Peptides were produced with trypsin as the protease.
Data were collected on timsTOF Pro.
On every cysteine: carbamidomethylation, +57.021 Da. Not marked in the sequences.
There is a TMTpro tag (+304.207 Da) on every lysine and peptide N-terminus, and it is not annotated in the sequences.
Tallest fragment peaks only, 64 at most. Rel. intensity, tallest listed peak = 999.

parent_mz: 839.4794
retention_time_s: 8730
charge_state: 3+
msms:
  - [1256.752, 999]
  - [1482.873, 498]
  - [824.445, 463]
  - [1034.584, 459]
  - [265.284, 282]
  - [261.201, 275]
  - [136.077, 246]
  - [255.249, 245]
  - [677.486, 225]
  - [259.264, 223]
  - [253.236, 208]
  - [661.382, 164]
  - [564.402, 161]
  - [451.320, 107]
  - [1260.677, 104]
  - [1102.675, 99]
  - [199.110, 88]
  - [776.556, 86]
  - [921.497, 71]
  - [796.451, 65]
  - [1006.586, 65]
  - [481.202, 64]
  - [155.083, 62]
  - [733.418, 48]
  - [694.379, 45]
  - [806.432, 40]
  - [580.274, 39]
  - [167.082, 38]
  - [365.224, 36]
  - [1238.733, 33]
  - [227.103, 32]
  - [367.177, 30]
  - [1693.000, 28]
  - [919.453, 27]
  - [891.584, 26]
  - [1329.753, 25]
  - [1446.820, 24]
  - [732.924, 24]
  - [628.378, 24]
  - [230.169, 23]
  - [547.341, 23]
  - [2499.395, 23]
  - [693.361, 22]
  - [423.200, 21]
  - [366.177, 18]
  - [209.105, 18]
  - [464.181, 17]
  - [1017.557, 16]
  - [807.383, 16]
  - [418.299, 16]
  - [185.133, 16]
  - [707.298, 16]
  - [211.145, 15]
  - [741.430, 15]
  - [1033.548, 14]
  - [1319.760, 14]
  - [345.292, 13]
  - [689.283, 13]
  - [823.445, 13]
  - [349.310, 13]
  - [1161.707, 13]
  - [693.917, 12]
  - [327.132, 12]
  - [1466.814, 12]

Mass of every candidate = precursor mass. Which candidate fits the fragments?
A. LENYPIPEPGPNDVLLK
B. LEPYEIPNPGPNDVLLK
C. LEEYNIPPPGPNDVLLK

A
Per candidate, the matched b and y ions number 15 for A, 10 for B and 10 for C.

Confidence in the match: almost certain
Fragment matches: 136.077 = imm. Y; 155.083 = internal PG; 211.145 = internal PI; 227.103 = internal PE; 327.132 = internal PND; 366.177 = internal PGPN; 418.299 = b1; 451.320 = y1; 481.202 = internal PGPND; 547.341 = b2; 564.402 = y2; 580.274 = internal PGPNDV; 661.382 = b3; 677.486 = y3; 732.924 = y11-18^2; 733.418 = y11-17^2; 776.556 = y4; 796.451 = a4; 806.432 = b4-18; 824.445 = b4; 891.584 = y5; 921.497 = b5; 1006.586 = a6; 1017.557 = b6-17; 1034.584 = b6; 1102.675 = y7; 1238.733 = y9-18; 1256.752 = y9; 1260.677 = b8; 1693.000 = y13